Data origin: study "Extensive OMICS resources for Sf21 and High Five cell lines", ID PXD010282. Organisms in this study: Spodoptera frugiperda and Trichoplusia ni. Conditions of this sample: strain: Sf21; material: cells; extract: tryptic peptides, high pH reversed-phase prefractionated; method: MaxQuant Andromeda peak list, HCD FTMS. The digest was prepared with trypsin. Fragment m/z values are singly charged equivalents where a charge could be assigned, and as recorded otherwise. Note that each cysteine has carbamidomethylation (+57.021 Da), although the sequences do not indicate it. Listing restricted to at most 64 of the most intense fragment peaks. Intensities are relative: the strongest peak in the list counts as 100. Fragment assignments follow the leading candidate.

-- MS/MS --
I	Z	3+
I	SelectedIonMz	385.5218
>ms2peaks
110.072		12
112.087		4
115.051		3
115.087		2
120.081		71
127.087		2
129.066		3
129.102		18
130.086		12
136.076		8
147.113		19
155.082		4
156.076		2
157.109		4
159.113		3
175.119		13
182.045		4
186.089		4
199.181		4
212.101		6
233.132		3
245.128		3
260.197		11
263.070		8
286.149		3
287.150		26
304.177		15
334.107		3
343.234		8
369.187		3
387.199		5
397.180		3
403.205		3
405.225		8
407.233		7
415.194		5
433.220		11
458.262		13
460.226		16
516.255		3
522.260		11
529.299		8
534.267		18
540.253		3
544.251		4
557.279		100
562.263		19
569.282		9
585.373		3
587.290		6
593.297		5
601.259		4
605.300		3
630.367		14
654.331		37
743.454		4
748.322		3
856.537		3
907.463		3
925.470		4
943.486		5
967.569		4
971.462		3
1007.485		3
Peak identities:
147.113 → y1
260.197 → y2
407.233 → y3
522.260 → y4
593.297 → y5
1007.485 → y8
304.177 → b2
433.220 → b3
562.263 → b4
748.322 → b6
129.102 → y1-H2O
130.086 → y1-NH3
343.234 → y3-CH4SO
458.262 → y4-CH4SO
529.299 → y5-CH4SO
943.486 → y8-CH4SO
287.150 → b2-NH3
544.251 → b4-H2O
405.225 → a3
534.267 → a4
334.107 → internal ADM(ox)
415.194 → internal REE
112.087 → immonium R-NH3
120.081 → immonium F
Matches:
* FREEADM(ox)LK (prob. 99%)
Mods: oxidation on M7 | Calculated mass: 1153.5438 Da | Mass error: -0.2 ppm